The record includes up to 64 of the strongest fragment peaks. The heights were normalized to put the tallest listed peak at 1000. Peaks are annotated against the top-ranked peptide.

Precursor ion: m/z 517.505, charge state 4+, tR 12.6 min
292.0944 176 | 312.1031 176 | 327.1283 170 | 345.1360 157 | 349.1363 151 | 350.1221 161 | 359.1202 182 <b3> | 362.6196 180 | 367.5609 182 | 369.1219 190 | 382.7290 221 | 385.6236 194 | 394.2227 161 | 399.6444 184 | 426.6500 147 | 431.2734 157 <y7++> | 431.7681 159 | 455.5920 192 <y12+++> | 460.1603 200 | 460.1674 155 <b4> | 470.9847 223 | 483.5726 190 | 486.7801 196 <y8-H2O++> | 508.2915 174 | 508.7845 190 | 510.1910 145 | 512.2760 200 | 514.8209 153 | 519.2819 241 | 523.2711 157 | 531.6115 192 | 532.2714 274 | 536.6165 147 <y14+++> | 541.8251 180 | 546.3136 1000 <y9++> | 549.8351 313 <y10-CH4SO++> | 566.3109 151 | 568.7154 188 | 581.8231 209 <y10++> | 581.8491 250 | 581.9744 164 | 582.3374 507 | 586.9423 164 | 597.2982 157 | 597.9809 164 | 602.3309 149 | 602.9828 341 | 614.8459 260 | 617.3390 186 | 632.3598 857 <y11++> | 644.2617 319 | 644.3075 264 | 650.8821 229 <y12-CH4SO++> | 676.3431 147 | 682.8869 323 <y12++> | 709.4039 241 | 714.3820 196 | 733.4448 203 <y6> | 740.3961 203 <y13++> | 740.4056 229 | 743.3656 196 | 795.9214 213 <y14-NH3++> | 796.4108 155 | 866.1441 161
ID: DQDTQDTTATEKGLRM[Oxidation]LK
Estimated confidence: confident, 99%
Other contenders: n/a
Formula: C83H143N25O34S
Monoisotopic mass: 2065.9950 Da
Intensity explained: 32%
Cleavages seen: 9 of 17
From protein: Neurocan core protein (Ncan, P55066)
Precursor neutral mass: 2065.991 Da

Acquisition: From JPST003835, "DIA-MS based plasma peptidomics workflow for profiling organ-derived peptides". The biological source of the sample is Mus musculus. Recorded for this sample: material: hippocampus; extract: endogenous peptide extract. No protease was added before measurement. The peptides were measured on timsTOF HT.